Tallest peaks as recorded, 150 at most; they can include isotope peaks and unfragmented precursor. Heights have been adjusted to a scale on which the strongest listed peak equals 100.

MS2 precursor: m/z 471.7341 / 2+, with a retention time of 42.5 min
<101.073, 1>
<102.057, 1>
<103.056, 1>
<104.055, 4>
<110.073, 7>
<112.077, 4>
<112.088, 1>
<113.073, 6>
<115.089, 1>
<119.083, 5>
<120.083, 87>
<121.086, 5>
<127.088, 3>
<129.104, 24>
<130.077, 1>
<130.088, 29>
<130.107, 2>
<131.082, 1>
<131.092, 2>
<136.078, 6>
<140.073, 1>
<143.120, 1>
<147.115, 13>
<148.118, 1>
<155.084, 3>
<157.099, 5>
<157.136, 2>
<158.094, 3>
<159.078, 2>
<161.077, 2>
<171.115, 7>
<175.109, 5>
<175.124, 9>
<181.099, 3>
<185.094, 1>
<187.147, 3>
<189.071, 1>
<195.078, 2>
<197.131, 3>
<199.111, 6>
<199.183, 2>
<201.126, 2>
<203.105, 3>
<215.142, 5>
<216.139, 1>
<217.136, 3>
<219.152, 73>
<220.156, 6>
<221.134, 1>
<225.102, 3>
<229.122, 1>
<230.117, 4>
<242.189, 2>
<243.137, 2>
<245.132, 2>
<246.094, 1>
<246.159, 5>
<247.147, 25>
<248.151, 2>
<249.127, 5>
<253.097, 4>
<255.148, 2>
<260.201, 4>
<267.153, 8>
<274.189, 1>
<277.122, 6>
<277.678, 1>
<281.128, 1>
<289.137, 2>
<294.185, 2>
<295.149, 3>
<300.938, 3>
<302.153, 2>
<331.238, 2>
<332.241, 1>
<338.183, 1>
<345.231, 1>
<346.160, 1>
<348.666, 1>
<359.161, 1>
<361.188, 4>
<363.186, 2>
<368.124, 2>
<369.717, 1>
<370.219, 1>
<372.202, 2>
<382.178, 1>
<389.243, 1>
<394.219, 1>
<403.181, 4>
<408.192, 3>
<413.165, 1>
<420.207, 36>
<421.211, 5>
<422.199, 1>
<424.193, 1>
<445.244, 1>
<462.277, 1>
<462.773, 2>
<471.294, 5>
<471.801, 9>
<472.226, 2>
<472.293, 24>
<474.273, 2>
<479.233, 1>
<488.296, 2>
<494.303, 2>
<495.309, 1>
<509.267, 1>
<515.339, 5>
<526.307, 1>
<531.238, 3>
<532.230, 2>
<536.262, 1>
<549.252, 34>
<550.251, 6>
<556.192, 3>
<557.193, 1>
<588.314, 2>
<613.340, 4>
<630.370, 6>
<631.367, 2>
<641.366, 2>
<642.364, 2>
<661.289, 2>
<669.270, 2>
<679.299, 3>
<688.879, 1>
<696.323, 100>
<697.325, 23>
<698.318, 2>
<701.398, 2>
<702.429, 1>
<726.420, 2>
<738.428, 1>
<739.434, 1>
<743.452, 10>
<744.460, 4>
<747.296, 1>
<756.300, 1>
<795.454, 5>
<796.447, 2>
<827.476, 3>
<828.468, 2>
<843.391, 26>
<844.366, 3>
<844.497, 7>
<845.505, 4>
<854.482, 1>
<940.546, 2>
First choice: VFFEGGMR
Probability: 99%
Alternatives: n/a
Share of listed intensity explained: 56%; Cleavages seen: 5 of 7; Order not fixed by the main ion series: G6-R8
Peak assignments: 102.057 immonium E, 104.055 immonium M, 112.088 immonium R-NH3, 120.083 immonium F, 121.086 immonium F M+1, 158.094 y1-NH3, 161.077 int. GM-CO, 189.071 int. GM, 219.152 a2, 220.156 a2 M+1, 246.094 int. GGM, 247.147 b2, 248.151 b2 M+1, 249.127 int. FE-CO, 267.153 int. FF-CO, 277.122 int. FE, 289.137 y2-NH3, 295.149 int. FF, 346.160 y3-NH3, 348.666 y6^2, 363.186 y3, 394.219 b3, 403.181 y4-NH3, 420.207 y4, 421.211 y4 M+1, 422.199 y7^2, 424.193 int. FFE, 531.238 y5-H2O, 532.230 y5-NH3, 549.252 y5, 550.251 y5 M+1, 679.299 y6-NH3, 696.323 y6, 697.325 y6 M+1, 843.391 y7
Probably mixed in: TTGMDHDLSKGPFYAIK (4+), giving 147.115 y1, 203.105 b2, 260.201 y2, 331.238 y3, 494.303 y4, 738.428 y6, 795.454 y7

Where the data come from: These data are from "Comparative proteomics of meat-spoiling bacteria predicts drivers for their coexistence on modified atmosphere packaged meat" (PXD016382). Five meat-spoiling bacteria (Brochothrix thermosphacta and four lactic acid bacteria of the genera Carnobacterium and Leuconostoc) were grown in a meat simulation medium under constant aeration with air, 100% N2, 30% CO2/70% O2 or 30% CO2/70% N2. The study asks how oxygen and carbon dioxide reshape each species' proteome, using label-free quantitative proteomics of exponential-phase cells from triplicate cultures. The sample: material: bacterial cells; medium: meat simulation medium; time: exponential growth phase. Proteins were digested with trypsin. Instrument and fragmentation method: Q Exactive HF-X, HCD.